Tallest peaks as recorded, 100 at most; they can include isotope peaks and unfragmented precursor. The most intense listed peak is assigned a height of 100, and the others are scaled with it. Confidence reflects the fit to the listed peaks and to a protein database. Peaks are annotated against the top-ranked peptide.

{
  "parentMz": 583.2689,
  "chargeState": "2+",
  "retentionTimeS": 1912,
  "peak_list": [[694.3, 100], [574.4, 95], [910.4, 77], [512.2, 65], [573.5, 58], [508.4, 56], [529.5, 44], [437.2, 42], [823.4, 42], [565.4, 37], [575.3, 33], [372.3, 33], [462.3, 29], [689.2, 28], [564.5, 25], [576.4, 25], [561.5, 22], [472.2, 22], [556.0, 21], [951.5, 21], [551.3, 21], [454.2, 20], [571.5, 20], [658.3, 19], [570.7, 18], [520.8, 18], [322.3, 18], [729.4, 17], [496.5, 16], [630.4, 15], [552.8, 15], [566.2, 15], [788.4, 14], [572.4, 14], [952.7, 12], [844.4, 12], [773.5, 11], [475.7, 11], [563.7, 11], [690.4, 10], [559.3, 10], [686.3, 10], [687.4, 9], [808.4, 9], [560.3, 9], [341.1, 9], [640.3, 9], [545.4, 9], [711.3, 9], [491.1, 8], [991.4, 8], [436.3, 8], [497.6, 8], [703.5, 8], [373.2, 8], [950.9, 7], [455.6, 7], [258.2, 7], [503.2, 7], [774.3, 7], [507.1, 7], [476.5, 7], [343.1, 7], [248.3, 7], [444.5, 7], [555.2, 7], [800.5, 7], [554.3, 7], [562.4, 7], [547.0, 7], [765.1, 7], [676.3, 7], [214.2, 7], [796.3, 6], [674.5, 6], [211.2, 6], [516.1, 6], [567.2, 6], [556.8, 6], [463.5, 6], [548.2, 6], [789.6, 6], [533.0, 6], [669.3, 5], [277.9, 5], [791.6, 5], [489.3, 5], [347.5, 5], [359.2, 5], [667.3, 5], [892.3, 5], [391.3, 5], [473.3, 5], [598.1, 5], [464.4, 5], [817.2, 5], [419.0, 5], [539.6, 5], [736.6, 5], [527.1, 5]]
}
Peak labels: y2 +M(ox)R at 322.3; y3 +D at 437.2; y4 +A at 508.4; y5 +W at 694.3; y6 +E at 823.4; y7 +S at 910.4; y8^2 +L at 512.2; b4 at 343.1; b5 +E at 472.2; b6 +W at 658.3; b7 +A at 729.4; b8 +D at 844.4; b9 +M(ox) at 991.4; y5-H2O at 676.3; y7-H2O at 892.3; b5-H2O at 454.2; b6-H2O at 640.3; b7-H2O at 711.3; a6 at 630.4; prec-H2O^2 at 574.4; b5 iso1 at 473.3
Interpretation: AALSEWADM(ox)R
Reliability: almost certain
Mods: oxidation on M9
Theoretical neutral mass: 1164.5234 Da
Precursor error: -0.1 ppm
Backbone bonds with an ion: 8 of 9
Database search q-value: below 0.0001
Observed mass: 1164.523 Da
Residues whose order the peaks leave open: none

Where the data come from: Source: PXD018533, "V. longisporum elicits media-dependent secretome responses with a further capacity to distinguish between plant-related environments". The sample is from Verticillium longisporum. Recorded for this sample: strain: Vl43; material: culture supernatant (exoproteome); medium: simulated xylem medium; time: 4 days in test medium after 4 days pre-culture. Proteins were digested with trypsin. Spectra from LTQ Orbitrap Velos, fragmentation method CID. Fragment masses are of low resolution, good to about 0.5 m/z.